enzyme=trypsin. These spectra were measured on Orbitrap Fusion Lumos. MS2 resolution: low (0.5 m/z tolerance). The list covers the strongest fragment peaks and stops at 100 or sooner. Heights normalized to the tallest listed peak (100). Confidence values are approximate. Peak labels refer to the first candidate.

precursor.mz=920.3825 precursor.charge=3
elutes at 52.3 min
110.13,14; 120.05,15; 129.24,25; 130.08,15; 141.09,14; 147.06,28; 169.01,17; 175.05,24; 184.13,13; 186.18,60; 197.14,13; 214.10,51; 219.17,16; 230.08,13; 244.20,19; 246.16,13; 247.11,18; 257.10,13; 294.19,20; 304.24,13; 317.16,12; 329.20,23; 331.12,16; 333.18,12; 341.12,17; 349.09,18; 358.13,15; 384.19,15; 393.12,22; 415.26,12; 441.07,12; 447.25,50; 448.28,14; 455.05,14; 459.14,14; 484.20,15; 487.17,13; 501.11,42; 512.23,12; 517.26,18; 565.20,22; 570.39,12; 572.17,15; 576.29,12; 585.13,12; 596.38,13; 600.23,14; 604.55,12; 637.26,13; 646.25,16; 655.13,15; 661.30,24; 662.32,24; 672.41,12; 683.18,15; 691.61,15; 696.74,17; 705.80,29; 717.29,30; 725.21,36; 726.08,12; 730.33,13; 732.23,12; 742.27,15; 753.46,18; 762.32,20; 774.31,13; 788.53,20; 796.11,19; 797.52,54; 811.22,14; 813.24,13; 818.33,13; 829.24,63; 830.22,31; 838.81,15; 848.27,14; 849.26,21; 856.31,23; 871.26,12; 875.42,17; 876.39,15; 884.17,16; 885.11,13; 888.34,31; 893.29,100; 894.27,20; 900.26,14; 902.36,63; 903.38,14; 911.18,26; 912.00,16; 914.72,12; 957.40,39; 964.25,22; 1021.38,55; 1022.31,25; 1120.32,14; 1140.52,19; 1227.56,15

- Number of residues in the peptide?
  Residue count: 27.

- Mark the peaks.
  y8 (893.29), a2 (186.18), y10 (1021.38), b2 (214.10), y8^2 (447.25), y6 (725.21), y1 (147.06), y10 isotope (1022.31), y5 (565.20), y3 (393.12), y9 (964.25), y2 (294.19), y8 isotope (894.27), b4-17 (341.12), imm F (120.05), b4 (358.13), y11 (1120.32), b8 (848.27), b5-18 (487.17), y6 isotope (726.08)

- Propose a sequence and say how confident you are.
    NVGSFDNNDDNVGSGM(+15.99)VGAPAC(+57.02)GDVM(+15.99)K (very strong)

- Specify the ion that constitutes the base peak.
  The ion observed at m/z 893.29 is y8. It represents the last 8 residues (PACGDVMK), charge 1+.

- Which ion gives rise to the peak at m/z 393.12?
  That peak, m/z 393.12, is y3: the last 3 residues (VMK), charge 1+.

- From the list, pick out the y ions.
  y1, y2, y3, y5, y6, y8, y9, y10 and y11.